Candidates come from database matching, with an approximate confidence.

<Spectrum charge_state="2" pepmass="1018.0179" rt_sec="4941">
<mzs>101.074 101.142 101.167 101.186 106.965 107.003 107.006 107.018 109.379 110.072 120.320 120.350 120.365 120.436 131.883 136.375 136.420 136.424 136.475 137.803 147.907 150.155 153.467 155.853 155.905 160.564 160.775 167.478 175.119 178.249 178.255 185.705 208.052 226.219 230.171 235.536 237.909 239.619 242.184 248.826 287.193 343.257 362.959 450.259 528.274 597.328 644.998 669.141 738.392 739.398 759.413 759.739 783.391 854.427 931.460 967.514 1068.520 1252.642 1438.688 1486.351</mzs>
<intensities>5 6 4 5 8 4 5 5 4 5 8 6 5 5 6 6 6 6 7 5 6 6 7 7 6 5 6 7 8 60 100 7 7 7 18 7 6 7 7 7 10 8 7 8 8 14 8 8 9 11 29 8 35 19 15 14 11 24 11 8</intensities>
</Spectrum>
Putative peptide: (+229.16)-GYFADALHGDLSQQQR, probability 0.99
PTMs: a TMT 6/10/11-plex tag on the N-terminus
Elemental formula: C86[13C]4H136N25[15N]O28
Backbone bonds with an ion: 9 of 15
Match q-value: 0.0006
Source protein: ATP-dependent RNA helicase CshA (Dhaf_3118, B8G080)
Location: 270-285
Species: Desulfitobacterium hafniense
Annotated peaks: 783.391 [b5]; 759.413 [y6]; 1252.642 [y11]; 854.427 [b6]; 230.171 [whole tag]; 931.460 [y8]; 597.328 [b3]; 967.514 [b7]; 1068.520 [y9]; 287.193 [b1]; 175.119 [y1]; 450.259 [b2]; 110.072 [H immonium]

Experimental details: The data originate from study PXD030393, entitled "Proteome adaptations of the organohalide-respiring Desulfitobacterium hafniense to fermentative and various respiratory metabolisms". The sample comes from Desulfitobacterium hafniense DCB-2. Digest: trypsin. Mass spectrometer Orbitrap Fusion Lumos, fragmentation HCD.